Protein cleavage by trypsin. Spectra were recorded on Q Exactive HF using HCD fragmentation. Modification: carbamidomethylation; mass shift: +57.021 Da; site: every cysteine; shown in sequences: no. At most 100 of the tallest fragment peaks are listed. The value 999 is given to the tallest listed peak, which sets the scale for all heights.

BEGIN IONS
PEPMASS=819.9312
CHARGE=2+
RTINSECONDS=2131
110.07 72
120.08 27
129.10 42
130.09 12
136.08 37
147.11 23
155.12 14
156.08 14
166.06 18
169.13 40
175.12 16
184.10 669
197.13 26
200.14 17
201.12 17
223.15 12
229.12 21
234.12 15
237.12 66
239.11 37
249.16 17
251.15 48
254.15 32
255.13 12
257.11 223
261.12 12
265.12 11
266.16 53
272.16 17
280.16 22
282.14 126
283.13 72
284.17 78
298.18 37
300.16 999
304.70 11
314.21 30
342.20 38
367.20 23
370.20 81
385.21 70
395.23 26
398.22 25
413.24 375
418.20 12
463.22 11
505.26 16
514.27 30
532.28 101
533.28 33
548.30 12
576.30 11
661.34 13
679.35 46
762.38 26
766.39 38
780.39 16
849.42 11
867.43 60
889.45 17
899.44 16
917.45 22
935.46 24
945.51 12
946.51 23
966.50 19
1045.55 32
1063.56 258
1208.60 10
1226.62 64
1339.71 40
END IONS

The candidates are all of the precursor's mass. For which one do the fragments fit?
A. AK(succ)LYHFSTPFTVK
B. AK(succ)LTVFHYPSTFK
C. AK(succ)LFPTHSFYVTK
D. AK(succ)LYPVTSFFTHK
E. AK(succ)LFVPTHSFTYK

The answer is D, AK(succ)LYPVTSFFTHK. Matched b and y ions: 8 for A, 6 for B, 5 for C, 14 for D and 5 for E.

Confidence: 99%
Annotation: y1 (147.11), y2 (284.17), y3 (385.21), y4 (532.28), y5 (679.35), y6 (766.39), y7 (867.43), y8 (966.50), y9 (1063.56), y10 (1226.62), y11 (1339.71), b2 (300.16), b3 (413.24), b4 (576.30), y1-H2O (129.10), y1-NH3 (130.09), y2-H2O (266.16), y3-H2O (367.20), y4-H2O (514.27), y5-H2O (661.34), y7-H2O (849.42), y9-H2O (1045.55), y10-H2O (1208.60), b2-H2O (282.14), b2-NH3 (283.13), b3-H2O (395.23), a2 (272.16), int PV-CO (169.13), int PV (197.13), int VT (201.12), int TH (239.11), int YP (261.12), int PVT-H2O (280.16), int PVT (298.18), int K(succ)L-CO (314.21), int K(succ)L (342.20), int K(succ)LY (505.26), immonium H (110.07), immonium F (120.08), immonium Y (136.08)